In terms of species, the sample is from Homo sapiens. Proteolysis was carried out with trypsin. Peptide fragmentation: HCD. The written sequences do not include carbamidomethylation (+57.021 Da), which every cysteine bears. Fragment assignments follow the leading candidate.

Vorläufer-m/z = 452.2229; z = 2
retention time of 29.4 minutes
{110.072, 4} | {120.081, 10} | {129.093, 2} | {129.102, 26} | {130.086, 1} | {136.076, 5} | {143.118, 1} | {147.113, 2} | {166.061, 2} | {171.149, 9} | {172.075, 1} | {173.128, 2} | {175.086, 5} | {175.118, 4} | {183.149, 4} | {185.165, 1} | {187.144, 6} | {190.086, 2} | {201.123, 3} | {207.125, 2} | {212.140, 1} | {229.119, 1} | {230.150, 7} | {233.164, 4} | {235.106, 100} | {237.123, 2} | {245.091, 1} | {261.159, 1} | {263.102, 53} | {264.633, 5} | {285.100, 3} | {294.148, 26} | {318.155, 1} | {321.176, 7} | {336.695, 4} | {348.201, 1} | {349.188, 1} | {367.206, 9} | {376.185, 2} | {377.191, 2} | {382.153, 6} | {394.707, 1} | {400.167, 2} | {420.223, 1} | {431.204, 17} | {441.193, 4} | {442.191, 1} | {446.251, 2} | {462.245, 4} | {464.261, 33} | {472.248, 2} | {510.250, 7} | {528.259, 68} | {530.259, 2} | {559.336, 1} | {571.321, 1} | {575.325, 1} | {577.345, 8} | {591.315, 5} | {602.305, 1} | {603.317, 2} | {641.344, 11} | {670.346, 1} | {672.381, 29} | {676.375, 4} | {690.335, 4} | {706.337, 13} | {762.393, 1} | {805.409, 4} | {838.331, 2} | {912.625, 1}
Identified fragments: 147.113 y1+ +K | 294.148 y2+ +M(+15.99) | 431.204 y3+ +H | 528.259 y4+ +P | 264.633 y4++ | 641.344 y5+ +L | 321.176 y5++ | 394.707 y6++ +F | 263.102 b2+ +DF | 376.185 b3+ +L | 129.102 y1-H2O+ | 130.086 y1-NH3+ | 230.150 y2-CH4SO+ | 367.206 y3-CH4SO+ | 464.261 y4-CH4SO+ | 510.250 y4-H2O+ | 577.345 y5-CH4SO+ | 245.091 b2-H2O+ | 235.106 a2+ | 420.223 prec-CH4SO++ | 233.164 FL-CO internal | 261.159 FL internal | 285.100 HM(+15.99) internal | 348.201 LPH internal | 382.153 PHM(+15.99) internal | 110.072 imm. H | 120.081 imm. F
Matches: {"DFLPHM(+15.99)K": "99%"}
PTMs: oxidation on M6
Molecular formula: C41H62N10O11S
Calculated mass: 902.4320 Da
Precursor error: -0.9 ppm
Intensity explained: 74%
Protein: F-box/LRR-repeat protein 5 (FBXL5, Q9UKA1)
Residues: 122-128